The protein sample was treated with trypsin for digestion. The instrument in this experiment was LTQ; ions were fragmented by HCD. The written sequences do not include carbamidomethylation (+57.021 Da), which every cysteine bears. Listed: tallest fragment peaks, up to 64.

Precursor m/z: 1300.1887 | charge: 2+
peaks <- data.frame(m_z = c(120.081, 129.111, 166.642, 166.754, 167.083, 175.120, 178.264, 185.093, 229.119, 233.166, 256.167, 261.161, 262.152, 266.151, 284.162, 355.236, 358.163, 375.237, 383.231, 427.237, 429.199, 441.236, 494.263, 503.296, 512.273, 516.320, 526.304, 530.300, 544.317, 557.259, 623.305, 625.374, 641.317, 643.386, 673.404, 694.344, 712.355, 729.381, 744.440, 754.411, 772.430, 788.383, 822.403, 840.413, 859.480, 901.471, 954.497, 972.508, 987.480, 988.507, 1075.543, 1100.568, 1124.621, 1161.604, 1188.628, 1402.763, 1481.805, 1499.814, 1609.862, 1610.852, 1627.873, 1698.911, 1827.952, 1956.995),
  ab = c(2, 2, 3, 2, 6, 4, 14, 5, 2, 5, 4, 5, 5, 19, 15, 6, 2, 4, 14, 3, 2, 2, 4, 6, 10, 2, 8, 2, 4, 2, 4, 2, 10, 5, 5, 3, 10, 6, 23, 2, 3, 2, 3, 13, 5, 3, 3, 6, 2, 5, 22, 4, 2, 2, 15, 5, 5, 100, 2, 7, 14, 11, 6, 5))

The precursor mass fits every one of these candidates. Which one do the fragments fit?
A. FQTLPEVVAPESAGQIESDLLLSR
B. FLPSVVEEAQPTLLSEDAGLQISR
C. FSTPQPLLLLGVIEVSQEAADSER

Choice B (FLPSVVEEAQPTLLSEDAGLQISR). Number of matched b and y ions: 3 for A, 22 for B and 1 for C.

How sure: 99%
Identified fragments: 120.081 (immonium F) | 167.083 (internal-PS-H2O) | 175.120 (y1) | 185.093 (internal-PS) | 229.119 (internal-VE) | 233.166 (a2) | 261.161 (b2) | 262.152 (y2) | 266.151 (internal-PSV-H2O) | 284.162 (internal-PSV) | 355.236 (internal-LQI) | 358.163 (internal-VEE) | 375.237 (y3) | 383.231 (internal-PSVV) | 427.237 (b4-H2O) | 429.199 (internal-VEEA) | 503.296 (y4) | 512.273 (internal-PSVVE) | 516.320 (a5) | 526.304 (b5-H2O) | 544.317 (b5) | 625.374 (b6-H2O) | 641.317 (internal-PSVVEE) | 643.386 (b6) | 673.404 (y6) | 744.440 (y7) | 754.411 (b7-H2O) | 772.430 (b7) | 901.471 (b8) | 954.497 (b9-H2O) | 972.508 (b9) | 988.507 (y9) | 1075.543 (y10) | 1100.568 (b10) | 1161.604 (y22-NH3(2+)) | 1188.628 (y11) | 1402.763 (y13) | 1481.805 (y14-H2O) | 1499.814 (y14) | 1609.862 (y15-H2O) | 1610.852 (y15-NH3) | 1627.873 (y15) | 1698.911 (y16) | 1827.952 (y17) | 1956.995 (y18)